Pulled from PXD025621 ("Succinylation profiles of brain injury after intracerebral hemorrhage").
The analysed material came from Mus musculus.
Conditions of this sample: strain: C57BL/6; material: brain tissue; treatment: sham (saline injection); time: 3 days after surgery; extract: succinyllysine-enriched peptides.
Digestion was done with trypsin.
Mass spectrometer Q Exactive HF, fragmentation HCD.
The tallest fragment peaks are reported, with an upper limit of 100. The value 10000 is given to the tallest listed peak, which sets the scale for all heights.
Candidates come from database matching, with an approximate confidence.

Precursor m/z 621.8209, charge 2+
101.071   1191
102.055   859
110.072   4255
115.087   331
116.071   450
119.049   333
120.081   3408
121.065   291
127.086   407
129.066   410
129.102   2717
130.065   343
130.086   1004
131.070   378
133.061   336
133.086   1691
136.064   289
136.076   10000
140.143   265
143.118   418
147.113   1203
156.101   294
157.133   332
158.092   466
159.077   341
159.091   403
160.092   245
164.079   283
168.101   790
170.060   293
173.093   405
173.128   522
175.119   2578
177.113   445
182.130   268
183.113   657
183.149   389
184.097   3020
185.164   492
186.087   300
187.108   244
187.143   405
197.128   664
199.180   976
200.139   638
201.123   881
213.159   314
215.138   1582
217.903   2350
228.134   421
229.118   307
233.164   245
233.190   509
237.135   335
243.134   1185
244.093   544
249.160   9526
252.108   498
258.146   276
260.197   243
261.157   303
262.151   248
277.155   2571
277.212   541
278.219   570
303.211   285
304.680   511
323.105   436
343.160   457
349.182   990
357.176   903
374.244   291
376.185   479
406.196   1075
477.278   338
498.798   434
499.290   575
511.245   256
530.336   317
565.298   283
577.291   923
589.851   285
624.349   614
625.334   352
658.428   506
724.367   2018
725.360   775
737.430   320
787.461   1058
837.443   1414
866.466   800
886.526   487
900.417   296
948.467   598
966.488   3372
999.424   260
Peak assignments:
y(1) +R	175.119
y(2) +S	262.151
y(3) +S	349.182
y(4) +K(+100.02)	577.291
y(5) +F	724.367
y(6) +I	837.443
y(7) +E	966.488
b(2) +YI	277.155
b(3) +E	406.196
y(1)-NH3	158.092
y(7)-H2O	948.467
a(2)	249.160
internal IE-CO	215.138
internal IF-CO	233.164
internal IE	243.134
internal IF	261.157
internal FK(+100.02)	376.185
imm(E)	102.055
imm(F)	120.081
imm(Y)	136.076
Sequence: YIEIFK(+100.02)SSR
Confidence: 0.99
Runners-up: none
Modifications: succinylation on K6
Formula: C57H87N13O18
Error: -1.6 ppm
Cleavages seen: 7 of 8
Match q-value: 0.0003
Observed mass: 1241.627 Da
Stretches of unproven order: Y1-I2